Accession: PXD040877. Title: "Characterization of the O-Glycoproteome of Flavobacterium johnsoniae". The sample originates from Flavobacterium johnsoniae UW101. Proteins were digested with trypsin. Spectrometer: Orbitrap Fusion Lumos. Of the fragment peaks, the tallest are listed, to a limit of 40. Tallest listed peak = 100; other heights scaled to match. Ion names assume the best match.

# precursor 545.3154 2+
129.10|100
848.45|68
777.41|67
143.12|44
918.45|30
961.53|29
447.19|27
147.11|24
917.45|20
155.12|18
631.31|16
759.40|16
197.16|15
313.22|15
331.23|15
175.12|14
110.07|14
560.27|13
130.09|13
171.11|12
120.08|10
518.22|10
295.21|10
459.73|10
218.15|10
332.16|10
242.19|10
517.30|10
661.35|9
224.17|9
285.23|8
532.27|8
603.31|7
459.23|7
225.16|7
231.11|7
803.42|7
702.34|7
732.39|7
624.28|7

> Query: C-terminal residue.
K = lysine.

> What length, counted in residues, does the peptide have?
Its length is 10 residues.

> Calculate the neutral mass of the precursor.
Neutral mass: 1088.616 Da; formula: (m/z − 1.00728) × 2.

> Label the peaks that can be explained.
mz,ion
147.11,y1 +K
218.15,y2 +A
331.23,y3 +L
517.30,y5 +AD
777.41,y7 +PY
848.45,y8 +A
961.53,y9 +L
242.19,b2 +KL
313.22,b3 +A
759.40,b7
129.10,y1-H2O
130.09,y1-NH3
224.17,b2-H2O
225.16,b2-NH3
295.21,b3-H2O
285.23,a3
332.16,internal APY
447.19,internal PYAD
560.27,internal PYADL
631.31,internal PYADLA

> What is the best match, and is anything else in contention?
KLAPYADLAK
Estimated probability: 0.99

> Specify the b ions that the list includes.
b2, b3 and b7.